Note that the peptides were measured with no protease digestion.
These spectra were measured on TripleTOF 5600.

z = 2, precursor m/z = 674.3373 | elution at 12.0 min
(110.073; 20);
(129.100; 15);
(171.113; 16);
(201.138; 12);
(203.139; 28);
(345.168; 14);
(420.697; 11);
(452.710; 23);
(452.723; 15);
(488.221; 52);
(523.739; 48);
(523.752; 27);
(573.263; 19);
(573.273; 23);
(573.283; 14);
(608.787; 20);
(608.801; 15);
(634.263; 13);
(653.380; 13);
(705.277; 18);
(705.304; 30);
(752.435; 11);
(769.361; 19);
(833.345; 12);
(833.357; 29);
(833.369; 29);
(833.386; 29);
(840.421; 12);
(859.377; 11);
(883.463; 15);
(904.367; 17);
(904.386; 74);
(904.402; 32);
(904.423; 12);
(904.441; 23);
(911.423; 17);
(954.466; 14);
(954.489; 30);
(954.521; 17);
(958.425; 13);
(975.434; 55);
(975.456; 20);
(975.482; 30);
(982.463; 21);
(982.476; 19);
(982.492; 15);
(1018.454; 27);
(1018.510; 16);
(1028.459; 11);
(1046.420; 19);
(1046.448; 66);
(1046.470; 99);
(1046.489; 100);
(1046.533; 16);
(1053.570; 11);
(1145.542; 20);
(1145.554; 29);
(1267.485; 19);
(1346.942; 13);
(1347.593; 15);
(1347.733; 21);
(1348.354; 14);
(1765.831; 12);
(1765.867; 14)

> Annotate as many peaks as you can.
mz,ion
1046.470,b11
975.434,b10
488.221,b10++
523.739,b11++
904.402,b9
705.304,b7
833.357,b8
203.139,y2
573.273,b12++
608.787,b13++
1145.542,b12
769.361,b8-CH4SO
982.476,b11-CH4SO
634.263,b6
1028.459,b11-H2O

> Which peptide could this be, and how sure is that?
SRDM[Oxidation]AGAQAAAVAL
Reliability: secure, 99%
Other candidates: none close

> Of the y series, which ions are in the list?
y2.